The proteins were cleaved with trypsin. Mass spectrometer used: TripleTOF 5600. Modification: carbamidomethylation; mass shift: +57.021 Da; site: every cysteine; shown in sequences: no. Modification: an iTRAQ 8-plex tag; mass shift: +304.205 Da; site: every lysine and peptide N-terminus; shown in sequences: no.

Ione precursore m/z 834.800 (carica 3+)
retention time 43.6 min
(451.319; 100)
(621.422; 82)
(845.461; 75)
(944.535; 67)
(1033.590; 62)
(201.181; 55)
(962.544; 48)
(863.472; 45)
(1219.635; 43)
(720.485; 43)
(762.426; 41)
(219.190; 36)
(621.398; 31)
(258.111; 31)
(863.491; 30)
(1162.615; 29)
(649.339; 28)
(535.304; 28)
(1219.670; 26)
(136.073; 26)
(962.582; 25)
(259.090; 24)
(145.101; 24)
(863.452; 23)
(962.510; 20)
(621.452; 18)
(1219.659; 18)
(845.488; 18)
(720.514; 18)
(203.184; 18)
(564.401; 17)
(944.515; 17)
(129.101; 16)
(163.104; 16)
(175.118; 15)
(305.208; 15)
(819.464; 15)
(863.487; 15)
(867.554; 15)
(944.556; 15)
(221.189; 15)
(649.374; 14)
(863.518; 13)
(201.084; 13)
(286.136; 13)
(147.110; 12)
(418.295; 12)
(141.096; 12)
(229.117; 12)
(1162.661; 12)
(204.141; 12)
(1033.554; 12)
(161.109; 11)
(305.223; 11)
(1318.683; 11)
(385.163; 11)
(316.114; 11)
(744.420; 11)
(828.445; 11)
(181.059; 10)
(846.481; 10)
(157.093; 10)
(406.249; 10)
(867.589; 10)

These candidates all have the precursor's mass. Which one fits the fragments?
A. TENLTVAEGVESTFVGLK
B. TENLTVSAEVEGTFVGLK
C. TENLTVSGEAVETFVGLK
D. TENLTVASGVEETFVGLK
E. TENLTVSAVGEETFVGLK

A, which is TENLTVAEGVESTFVGLK. Counting the matched b and y ions gives 13 for A, 10 for B, 10 for C, 11 for D and 11 for E.

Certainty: very high
Ions assigned: 451.319: y1+, 564.401: y2+, 621.422: y3+, 720.485: y4+, 867.554: y5+, 535.304: b2+, 649.339: b3+, 762.426: b4+, 863.472: b5+, 962.544: b6+, 1033.590: b7+, 1162.615: b8+, 1219.635: b9+, 1318.683: b10+, 744.420: b4-H2O+, 845.461: b5-H2O+, 944.535: b6-H2O+, 201.084: int(AE), 229.117: int(VE), 286.136: int(EGV)